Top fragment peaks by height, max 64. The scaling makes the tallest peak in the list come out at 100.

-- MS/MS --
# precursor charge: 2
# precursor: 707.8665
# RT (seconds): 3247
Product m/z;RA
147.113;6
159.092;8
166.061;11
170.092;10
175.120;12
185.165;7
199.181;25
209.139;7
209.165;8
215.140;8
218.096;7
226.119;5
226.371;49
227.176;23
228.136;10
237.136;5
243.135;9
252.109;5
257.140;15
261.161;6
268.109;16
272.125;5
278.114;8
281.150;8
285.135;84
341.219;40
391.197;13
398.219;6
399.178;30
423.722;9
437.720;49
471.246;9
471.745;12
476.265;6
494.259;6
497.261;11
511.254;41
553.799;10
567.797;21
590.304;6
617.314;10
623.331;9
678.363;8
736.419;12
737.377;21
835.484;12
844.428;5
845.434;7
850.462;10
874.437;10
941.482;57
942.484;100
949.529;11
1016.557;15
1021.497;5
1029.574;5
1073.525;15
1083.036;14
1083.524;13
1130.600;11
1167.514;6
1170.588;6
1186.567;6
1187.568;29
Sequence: FHNPQIHFLVY
Certainty: confident
Molecular formula: C70H95N17O15
Calculated monoisotopic mass: 1413.7194 Da
Error: -0.6 ppm
Cleavages seen: 6 of 10
Organism: Homo sapiens
Neutral mass: 1413.718 Da
Termini: one end was not made by the enzyme
Annotation: 281.15 is y2, 678.36 is y5, 1016.56 is y8, 1130.60 is y9, 285.14 is b2, 399.18 is b3, 737.38 is b6, 874.44 is b7, 437.72 is b7(2+), 1021.50 is b8, 511.25 is b8(2+), 567.80 is b9(2+), 257.14 is a2, 398.22 is IHF internal, 476.27 is PQIH internal, 623.33 is PQIHF internal, 736.42 is PQIHFL internal

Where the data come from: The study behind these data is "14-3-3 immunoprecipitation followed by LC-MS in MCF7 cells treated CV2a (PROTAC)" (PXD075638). Taxonomy: Homo sapiens. Conditions of this sample: strain: MCF7; material: cells; extract: pan-14-3-3 immunoprecipitation. Proteolysis was carried out with trypsin. Precursors were fragmented using HCD; instrument: Orbitrap Exploris 480.